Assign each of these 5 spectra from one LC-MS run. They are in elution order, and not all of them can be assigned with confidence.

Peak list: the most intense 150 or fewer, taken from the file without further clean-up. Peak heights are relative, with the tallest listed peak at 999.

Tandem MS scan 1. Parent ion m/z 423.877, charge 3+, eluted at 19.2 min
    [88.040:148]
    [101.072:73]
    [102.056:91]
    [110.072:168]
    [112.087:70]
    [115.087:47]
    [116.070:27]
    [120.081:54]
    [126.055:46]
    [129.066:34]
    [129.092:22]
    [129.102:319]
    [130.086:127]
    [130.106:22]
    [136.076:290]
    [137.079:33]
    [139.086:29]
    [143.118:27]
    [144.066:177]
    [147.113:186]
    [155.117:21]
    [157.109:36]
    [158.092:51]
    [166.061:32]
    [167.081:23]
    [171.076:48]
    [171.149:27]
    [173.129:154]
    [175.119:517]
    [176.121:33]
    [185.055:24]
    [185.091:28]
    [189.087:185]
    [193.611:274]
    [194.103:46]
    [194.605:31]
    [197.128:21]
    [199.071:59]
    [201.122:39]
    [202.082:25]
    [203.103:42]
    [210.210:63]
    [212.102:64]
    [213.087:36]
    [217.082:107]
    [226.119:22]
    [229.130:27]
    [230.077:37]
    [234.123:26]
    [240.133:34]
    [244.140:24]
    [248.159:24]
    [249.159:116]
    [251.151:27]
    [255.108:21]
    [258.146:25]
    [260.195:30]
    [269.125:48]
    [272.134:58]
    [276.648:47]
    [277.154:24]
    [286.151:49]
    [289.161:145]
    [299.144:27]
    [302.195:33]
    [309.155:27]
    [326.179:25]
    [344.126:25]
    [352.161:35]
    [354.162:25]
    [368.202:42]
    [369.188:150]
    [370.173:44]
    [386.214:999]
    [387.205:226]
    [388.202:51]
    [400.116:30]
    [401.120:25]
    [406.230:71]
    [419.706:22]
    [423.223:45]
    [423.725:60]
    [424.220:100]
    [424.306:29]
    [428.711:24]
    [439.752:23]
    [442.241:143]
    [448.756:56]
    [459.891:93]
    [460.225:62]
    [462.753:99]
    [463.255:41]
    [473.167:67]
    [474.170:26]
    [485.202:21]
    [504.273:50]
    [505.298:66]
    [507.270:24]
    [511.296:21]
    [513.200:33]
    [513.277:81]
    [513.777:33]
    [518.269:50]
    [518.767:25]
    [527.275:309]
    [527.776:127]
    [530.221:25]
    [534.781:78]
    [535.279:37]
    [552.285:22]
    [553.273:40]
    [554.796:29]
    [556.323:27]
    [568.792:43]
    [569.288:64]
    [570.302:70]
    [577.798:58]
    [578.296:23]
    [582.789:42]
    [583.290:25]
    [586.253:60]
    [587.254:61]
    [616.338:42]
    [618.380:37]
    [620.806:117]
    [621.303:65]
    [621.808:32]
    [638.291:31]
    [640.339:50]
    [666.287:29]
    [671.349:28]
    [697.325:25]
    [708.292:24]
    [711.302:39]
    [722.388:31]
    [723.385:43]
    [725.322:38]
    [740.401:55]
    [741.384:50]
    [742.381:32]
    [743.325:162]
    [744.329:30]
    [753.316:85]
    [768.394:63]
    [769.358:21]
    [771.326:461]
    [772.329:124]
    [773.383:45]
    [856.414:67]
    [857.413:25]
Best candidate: DTERPS[+27.9949]GIPNR - 85%
Bond coverage: 10 of 10
Precursor neutral mass: 1268.609 Da
Explained peaks: 88.04 -> a1+, 102.06 -> immonium E, 112.09 -> immonium R-NH3, 157.11 -> y1-H2O+, 158.09 -> y1-NH3+, 175.12 -> y1+, 176.12 -> y1+ isotope, 185.09 -> int(PS[+27.9949]-CO), 189.09 -> a2+, 193.61 -> y3++, 199.07 -> b2-H2O+, 212.10 -> int(PN), 213.09 -> int(PS[+27.9949]), 217.08 -> b2+, 272.13 -> y2-NH3+, 286.15 -> int(ER), 289.16 -> y2+, 368.20 -> y3-H2O+, 369.19 -> y3-NH3+, 386.21 -> y3+, 462.75 -> y8++, 463.26 -> y8++ isotope, 485.20 -> b4-NH3+, 518.27 -> y9-H2O++, 518.77 -> y9-H2O++ isotope, 527.28 -> y9++, 527.78 -> y9++ isotope, 556.32 -> y5+, 568.79 -> y10-H2O++, 569.29 -> y10-NH3++, 577.80 -> y10++, 578.30 -> y10++ isotope, 671.35 -> y6+, 753.32 -> b7-H2O+, 768.39 -> y7+, 771.33 -> b7+, 772.33 -> b7+ isotope

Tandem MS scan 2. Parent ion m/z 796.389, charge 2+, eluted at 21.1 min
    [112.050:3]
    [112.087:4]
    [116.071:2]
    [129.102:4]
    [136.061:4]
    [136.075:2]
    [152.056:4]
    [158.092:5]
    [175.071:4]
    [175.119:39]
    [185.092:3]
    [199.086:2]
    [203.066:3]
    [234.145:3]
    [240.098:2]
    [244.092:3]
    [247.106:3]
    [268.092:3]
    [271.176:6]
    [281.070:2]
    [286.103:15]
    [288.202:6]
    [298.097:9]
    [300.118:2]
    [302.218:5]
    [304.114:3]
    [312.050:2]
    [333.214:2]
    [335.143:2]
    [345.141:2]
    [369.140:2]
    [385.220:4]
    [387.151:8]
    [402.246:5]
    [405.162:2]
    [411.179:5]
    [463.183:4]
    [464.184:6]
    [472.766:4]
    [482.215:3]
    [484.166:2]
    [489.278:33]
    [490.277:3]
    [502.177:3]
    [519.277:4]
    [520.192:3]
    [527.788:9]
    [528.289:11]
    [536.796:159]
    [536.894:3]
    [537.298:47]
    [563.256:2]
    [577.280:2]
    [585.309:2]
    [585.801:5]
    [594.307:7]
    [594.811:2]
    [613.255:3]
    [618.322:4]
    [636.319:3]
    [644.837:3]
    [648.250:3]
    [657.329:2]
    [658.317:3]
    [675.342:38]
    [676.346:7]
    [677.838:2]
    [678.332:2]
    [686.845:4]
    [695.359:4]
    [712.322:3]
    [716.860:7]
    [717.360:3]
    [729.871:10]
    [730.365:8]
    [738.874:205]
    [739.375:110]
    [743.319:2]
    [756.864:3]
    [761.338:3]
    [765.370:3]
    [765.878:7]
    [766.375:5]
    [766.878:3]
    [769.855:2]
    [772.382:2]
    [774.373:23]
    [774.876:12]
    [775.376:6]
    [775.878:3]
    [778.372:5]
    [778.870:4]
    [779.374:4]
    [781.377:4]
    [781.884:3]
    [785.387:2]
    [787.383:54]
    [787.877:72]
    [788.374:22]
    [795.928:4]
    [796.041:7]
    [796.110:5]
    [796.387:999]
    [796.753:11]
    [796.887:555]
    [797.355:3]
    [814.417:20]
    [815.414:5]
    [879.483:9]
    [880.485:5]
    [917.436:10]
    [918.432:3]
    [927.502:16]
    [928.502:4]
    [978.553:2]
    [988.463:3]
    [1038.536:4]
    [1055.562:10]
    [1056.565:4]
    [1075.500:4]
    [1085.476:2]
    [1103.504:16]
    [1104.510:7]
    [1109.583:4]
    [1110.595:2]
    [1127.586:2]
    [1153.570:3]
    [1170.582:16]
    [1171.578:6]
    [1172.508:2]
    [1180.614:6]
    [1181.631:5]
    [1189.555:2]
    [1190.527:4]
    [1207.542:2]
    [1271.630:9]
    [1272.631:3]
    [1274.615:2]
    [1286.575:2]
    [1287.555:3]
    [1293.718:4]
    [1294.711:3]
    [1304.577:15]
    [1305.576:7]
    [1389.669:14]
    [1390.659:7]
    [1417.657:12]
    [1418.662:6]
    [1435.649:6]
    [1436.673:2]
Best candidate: DSTTDQLRGESNLR - 75%
Precursor neutral mass: 1590.763 Da
Explained peaks: 112.09 -> immonium R-NH3, 158.09 -> y1-NH3+, 175.07 -> a2+, 175.12 -> y1+, 203.07 -> b2+, 244.09 -> int(DQ), 271.18 -> y2-NH3+, 286.10 -> b3-H2O+, 288.20 -> y2+, 304.11 -> b3+, 345.14 -> int(TDQ), 385.22 -> y3-NH3+, 387.15 -> b4-H2O+, 402.25 -> y3+, 405.16 -> b4+, 472.77 -> y8++, 489.28 -> y4+, 490.28 -> y4+ isotope, 502.18 -> b5-H2O+, 520.19 -> b5+, 527.79 -> y9-H2O++, 528.29 -> y9-NH3++, 536.80 -> y9++, 537.30 -> y9++ isotope, 585.31 -> y10-H2O++, 585.80 -> y10-NH3++, 594.31 -> y10++, 594.81 -> y10++ isotope, 618.32 -> y5+, 636.32 -> y11-NH3++, 644.84 -> y11++, 648.25 -> b6+, 657.33 -> y6-H2O+, 658.32 -> y6-NH3+, 675.34 -> y6+, 676.35 -> y6+ isotope, 686.85 -> y12-NH3++, 695.36 -> y12++, 729.87 -> y13-H2O++, 738.87 -> y13++, 739.38 -> y13++ isotope, 743.32 -> b7-H2O+, 761.34 -> b7+, 787.38 -> parent-H2O++, 787.88 -> parent-NH3++, 788.37 -> parent-NH3++ isotope, 796.39 -> parent++, 796.89 -> parent++ isotope, 814.42 -> y7-NH3+, 815.41 -> y7-NH3+ isotope, 917.44 -> b8+, 918.43 -> b8+ isotope, 927.50 -> y8-NH3+, 928.50 -> y8-NH3+ isotope, 1055.56 -> y9-NH3+, 1056.57 -> y9-NH3+ isotope, 1075.50 -> a10+, 1085.48 -> b10-H2O+, 1103.50 -> b10+, 1104.51 -> b10+ isotope, 1170.58 -> y10-NH3+, 1171.58 -> y10-NH3+ isotope, 1172.51 -> b11-H2O+, 1190.53 -> b11+, 1271.63 -> y11-NH3+, 1272.63 -> y11-NH3+ isotope, 1286.58 -> b12-H2O+, 1287.56 -> b12-NH3+, 1304.58 -> b12+, 1305.58 -> b12+ isotope, 1389.67 -> a13+, 1417.66 -> b13+, 1418.66 -> b13+ isotope

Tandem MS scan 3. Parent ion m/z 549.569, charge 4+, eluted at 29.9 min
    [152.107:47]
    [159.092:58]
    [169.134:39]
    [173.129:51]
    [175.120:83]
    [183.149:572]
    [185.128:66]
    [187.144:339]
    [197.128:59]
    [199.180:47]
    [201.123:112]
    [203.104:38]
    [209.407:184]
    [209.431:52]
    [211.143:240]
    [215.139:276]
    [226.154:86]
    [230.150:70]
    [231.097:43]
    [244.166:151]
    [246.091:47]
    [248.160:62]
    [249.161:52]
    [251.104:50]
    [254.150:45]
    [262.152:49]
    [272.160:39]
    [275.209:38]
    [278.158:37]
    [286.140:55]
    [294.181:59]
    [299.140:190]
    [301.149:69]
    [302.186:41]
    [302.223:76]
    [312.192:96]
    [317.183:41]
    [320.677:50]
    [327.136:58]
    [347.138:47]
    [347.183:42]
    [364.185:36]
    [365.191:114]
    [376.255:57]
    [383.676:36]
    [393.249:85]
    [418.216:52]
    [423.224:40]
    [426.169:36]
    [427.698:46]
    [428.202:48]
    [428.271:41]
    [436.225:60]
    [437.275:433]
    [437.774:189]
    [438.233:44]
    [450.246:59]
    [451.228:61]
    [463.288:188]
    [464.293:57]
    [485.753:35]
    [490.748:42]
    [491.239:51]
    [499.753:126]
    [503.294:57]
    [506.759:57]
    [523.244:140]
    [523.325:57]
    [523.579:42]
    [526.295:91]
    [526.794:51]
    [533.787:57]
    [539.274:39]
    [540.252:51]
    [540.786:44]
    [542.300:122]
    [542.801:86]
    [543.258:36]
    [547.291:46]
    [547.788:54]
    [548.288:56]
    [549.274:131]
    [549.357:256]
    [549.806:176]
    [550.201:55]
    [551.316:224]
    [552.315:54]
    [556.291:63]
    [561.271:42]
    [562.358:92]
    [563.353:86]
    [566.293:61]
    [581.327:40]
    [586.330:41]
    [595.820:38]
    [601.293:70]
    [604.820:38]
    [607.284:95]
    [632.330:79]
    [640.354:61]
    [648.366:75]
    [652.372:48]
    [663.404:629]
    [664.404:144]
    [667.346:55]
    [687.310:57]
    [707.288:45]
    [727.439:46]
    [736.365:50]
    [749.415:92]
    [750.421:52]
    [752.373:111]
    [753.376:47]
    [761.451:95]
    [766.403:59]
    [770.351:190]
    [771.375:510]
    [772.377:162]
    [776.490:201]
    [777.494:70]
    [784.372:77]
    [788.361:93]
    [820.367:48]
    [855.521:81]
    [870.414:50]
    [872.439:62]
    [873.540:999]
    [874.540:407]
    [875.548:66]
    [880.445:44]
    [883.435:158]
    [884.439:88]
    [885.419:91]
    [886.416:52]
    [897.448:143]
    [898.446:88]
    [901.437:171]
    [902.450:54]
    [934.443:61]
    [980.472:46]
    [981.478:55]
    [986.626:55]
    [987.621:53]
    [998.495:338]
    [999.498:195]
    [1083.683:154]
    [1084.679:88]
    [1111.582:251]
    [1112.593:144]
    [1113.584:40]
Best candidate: LTMNTPKDPLPLPITVSTKK with an M+1 precursor - 98%
Bond coverage: 13 of 19
Precursor neutral mass: 2194.247 Da (M+1 peak)
Explained peaks: 173.13 -> int(TV-CO), 183.15 -> int(PL-CO), 187.14 -> a2+, 197.13 -> b2-H2O+, 201.12 -> int(TV), 211.14 -> int(PL), 215.14 -> b2+, 226.15 -> int(PK), 230.15 -> int(TK), 246.09 -> int(MN), 275.21 -> y2+, 294.18 -> int(PIT-H2O), 312.19 -> int(PIT), 317.18 -> int(STK), 347.14 -> int(TMN), 376.26 -> y3+, 423.22 -> int(DPLP), 428.27 -> y8-H2O++, 437.28 -> y8++, 437.77 -> y8++ isotope, 438.23 -> int(PKDP), 451.23 -> b8++, 463.29 -> y4+, 464.29 -> y4+ isotope, 490.75 -> b9-H2O++, 491.24 -> b9-NH3++, 499.75 -> b9++, 543.26 -> b5-H2O+, 547.29 -> b10-H2O++, 547.79 -> b10-NH3++, 548.29 -> b10-NH3++ isotope, 551.32 -> int(PKDPL), 552.32 -> int(PKDPL) isotope, 556.29 -> b10++, 561.27 -> b5+, 562.36 -> y5+, 595.82 -> b11-H2O++, 604.82 -> b11++, 663.40 -> y6+, 664.40 -> y6+ isotope, 776.49 -> y7+, 777.49 -> y7+ isotope, 855.52 -> y8-H2O+, 873.54 -> y8+, 874.54 -> y8+ isotope, 875.55 -> y8+ 2nd isotope, 883.44 -> b8-H2O+, 884.44 -> b8-H2O+ isotope, 901.44 -> b8+, 981.48 -> b9-NH3+, 986.63 -> y9+, 998.50 -> b9+, 999.50 -> b9+ isotope, 1083.68 -> y10+, 1084.68 -> y10+ isotope, 1111.58 -> b10+, 1112.59 -> b10+ isotope

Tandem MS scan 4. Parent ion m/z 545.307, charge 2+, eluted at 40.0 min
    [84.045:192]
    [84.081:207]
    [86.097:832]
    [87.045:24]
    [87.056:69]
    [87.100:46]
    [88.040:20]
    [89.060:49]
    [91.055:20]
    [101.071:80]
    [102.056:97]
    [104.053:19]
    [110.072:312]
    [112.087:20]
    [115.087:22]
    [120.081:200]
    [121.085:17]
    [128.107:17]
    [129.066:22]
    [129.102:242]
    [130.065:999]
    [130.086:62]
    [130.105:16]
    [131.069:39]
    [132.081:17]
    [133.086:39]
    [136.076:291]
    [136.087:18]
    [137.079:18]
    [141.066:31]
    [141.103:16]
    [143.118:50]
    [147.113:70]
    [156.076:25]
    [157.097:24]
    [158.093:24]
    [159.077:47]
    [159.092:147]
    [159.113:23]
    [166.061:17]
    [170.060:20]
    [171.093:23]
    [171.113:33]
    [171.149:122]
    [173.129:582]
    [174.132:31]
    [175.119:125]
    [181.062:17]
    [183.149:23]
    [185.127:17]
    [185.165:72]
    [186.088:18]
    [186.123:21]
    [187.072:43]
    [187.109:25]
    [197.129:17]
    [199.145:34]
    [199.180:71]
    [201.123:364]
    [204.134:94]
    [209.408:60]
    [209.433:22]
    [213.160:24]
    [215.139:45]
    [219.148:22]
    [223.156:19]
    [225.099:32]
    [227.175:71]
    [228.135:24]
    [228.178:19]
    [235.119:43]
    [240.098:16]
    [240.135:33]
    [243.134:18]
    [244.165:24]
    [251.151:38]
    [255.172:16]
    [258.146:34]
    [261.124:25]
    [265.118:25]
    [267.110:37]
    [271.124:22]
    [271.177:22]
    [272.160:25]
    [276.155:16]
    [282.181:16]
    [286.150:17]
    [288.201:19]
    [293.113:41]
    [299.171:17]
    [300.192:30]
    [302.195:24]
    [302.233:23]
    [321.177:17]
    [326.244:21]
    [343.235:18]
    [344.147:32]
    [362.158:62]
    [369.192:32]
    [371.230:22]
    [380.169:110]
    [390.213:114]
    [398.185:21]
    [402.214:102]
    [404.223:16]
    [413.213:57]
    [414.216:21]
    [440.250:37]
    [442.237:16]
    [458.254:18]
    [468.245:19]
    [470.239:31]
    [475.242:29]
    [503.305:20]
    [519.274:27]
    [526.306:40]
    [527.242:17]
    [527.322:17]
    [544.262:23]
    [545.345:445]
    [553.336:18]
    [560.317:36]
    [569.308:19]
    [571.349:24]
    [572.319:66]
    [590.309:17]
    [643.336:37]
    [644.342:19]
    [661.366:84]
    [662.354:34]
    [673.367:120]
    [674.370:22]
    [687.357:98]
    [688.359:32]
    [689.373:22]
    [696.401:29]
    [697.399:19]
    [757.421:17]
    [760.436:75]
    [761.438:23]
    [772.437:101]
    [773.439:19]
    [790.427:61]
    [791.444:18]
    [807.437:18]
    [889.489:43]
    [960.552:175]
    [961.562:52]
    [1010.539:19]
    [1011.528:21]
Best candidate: SLVTWLWGK - 75%
Precursor neutral mass: 1088.599 Da
Explained peaks: 84.08 -> immonium K-NH3, 86.10 -> immonium L/I, 87.10 -> immonium L/I isotope, 129.10 -> y1-H2O+, 130.09 -> y1-NH3+, 130.11 -> y1-H2O+ isotope, 147.11 -> y1+, 159.09 -> immonium W, 173.13 -> a2+, 174.13 -> a2+ isotope, 186.12 -> y2-H2O+, 187.11 -> y2-NH3+, 201.12 -> b2+, 204.13 -> y2+, 282.18 -> b3-H2O+, 300.19 -> b3+, 390.21 -> y3+, 569.31 -> b5-H2O+, 689.37 -> y5+, 790.43 -> y6+, 889.49 -> y7+

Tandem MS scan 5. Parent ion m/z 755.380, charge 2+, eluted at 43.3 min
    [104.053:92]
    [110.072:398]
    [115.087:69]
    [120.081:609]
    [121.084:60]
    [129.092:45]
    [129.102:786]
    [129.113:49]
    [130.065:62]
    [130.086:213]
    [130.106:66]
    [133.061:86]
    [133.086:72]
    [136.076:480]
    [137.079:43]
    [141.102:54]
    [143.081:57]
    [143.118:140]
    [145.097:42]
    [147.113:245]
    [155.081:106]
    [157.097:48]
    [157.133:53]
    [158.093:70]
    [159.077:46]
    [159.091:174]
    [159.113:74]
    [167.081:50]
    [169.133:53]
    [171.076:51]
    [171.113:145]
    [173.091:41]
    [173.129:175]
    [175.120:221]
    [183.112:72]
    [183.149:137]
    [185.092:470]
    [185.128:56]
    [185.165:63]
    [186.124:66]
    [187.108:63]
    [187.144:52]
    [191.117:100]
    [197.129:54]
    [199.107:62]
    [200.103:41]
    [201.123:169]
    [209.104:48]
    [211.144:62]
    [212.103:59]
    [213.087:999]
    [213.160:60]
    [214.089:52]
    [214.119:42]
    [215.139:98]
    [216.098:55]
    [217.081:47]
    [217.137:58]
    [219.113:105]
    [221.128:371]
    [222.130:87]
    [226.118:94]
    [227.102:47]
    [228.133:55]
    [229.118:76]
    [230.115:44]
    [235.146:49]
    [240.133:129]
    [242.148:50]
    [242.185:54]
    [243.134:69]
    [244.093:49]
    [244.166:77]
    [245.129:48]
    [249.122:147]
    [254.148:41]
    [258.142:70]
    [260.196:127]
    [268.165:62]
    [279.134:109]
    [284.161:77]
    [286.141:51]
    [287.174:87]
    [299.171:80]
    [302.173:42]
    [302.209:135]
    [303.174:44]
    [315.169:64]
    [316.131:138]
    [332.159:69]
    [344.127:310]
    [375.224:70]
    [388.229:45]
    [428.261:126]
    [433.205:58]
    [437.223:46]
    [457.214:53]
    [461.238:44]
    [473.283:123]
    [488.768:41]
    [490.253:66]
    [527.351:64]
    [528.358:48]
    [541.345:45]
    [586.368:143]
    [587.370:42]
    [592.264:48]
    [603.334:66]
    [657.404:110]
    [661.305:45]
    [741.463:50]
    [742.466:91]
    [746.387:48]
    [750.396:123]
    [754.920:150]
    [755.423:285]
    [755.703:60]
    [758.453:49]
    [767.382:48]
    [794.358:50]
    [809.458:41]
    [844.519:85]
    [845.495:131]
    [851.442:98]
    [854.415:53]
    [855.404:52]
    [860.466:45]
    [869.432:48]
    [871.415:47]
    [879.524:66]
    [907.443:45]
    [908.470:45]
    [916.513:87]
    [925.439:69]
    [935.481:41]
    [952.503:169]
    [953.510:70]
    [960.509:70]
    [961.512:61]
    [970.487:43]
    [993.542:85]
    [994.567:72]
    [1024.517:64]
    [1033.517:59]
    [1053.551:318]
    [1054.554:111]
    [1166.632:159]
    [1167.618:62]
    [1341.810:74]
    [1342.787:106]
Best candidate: [+26.0157]-DAMLTTTFLDDIK - 85%
Bond coverage: 11 of 12
From protein: Complement component C9 (C9, A0A384C7Q7)
Precursor neutral mass: 1508.745 Da
Explained peaks: 104.05 -> immonium M, 120.08 -> immonium F, 121.08 -> immonium F isotope, 129.10 -> y1-H2O+, 130.09 -> y1-NH3+, 147.11 -> y1+, 185.09 -> a2+, 213.09 -> b2+, 214.09 -> b2+ isotope, 242.19 -> y2-H2O+, 260.20 -> y2+, 316.13 -> a3+, 344.13 -> b3+, 375.22 -> y3+, 457.21 -> b4+, 490.25 -> y4+, 603.33 -> y5+, 750.40 -> y6+, 851.44 -> y7+, 935.48 -> y8-NH3+, 952.50 -> y8+, 953.51 -> y8+ isotope, 1053.55 -> y9+, 1054.55 -> y9+ isotope, 1166.63 -> y10+

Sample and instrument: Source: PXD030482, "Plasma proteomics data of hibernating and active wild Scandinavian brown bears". Sample source (organism): Ursus arctos arctos. Experimental condition: material: blood plasma (EDTA); extract: 50K MWCO filter permeate. Cleavage enzyme: trypsin. Fragmentation was carried out by HCD, with Q Exactive HF as the instrument.